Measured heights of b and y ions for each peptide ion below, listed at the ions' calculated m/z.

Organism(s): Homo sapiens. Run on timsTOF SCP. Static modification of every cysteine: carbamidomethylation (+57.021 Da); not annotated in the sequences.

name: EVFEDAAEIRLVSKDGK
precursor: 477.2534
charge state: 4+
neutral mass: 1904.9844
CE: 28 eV
Ion m/z, Intensity, label
319.161, 92, y3
534.288, 63, y5
572.838, 86, y10++
608.356, 100, y11++
637.325, 67, b11++
643.875, 79, y12++
691.293, 62, b6
701.388, 35, y13++
765.910, 86, y14++

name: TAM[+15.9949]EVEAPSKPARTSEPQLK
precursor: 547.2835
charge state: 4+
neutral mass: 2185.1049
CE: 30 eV
Ion m/z, Intensity, label
388.255, 35, y3
485.308, 71, y4
548.238, 37, b5
563.814, 58, y10++
627.862, 65, y11++
671.378, 68, y12++
719.904, 100, y13++
743.372, 39, b14++
755.423, 61, y14++
819.944, 78, y15++
851.409, 58, b16++
869.478, 42, y16++
934.000, 88, y17++

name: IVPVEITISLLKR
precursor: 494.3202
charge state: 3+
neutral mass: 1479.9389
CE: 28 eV
Ion m/z, Intensity, label
303.214, 28, y2
308.711, 50, y5++
310.213, 18, b3
409.281, 25, b4
415.777, 11, y7++
416.298, 100, y3
472.319, 34, y8++
529.382, 12, y4
536.840, 34, y9++
538.324, 22, b5
586.374, 22, y10++
616.414, 34, y5
634.900, 49, y11++
729.498, 31, y6
830.546, 25, y7
943.630, 22, y8
1072.672, 24, y9
1171.741, 20, y10

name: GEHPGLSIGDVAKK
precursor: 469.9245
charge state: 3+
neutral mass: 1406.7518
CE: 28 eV
Ion m/z, Intensity, label
275.208, 36, y2
309.184, 44, y6++
324.130, 48, b3
339.664, 41, b7++
346.245, 39, y3
365.727, 41, y7++
445.313, 47, y4
478.204, 23, b5
542.822, 50, y11++
560.340, 29, y5
567.283, 25, b12++
591.289, 35, b6
617.362, 90, y6
678.321, 100, b7
730.446, 38, y7
791.405, 28, b8
817.478, 20, y8
963.453, 33, b10

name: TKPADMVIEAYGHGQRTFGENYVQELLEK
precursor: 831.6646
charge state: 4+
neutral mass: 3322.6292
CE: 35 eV
Ion m/z, Intensity, label
230.150, 100, b2
389.239, 59, y3
743.376, 56, b7
955.984, 65, y16++
1053.024, 64, y18++
1152.047, 38, b21++

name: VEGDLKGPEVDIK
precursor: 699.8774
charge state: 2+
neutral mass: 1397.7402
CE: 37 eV
Ion m/z, Intensity, label
260.197, 100, y2
375.224, 42, y3
401.167, 91, b4
474.292, 44, y4
514.251, 49, b5
642.346, 33, b6
699.367, 31, b7
700.388, 74, y6
757.409, 79, y7
885.504, 41, y8
925.463, 34, b9
998.588, 35, y9
1024.531, 5, b10
1113.615, 38, y10
1139.558, 74, b11
1252.642, 28, b12

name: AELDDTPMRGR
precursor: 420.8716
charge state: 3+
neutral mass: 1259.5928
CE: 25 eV
Ion m/z, Intensity, label
308.671, 43, y5++
359.195, 57, y6++
416.708, 100, y7++
474.222, 87, y8++
519.282, 47, y4
530.764, 65, y9++
595.285, 84, y10++
616.335, 33, y5

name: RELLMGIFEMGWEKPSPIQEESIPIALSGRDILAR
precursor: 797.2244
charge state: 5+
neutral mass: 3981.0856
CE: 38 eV
Ion m/z, Intensity, label
350.694, 78, b6++
472.324, 65, y4
641.385, 78, y12++
700.381, 54, b6
741.444, 100, y14++
805.965, 88, y15++
813.465, 45, b7
870.486, 81, y16++
960.534, 40, b8
1058.042, 79, b18++
1277.638, 45, b11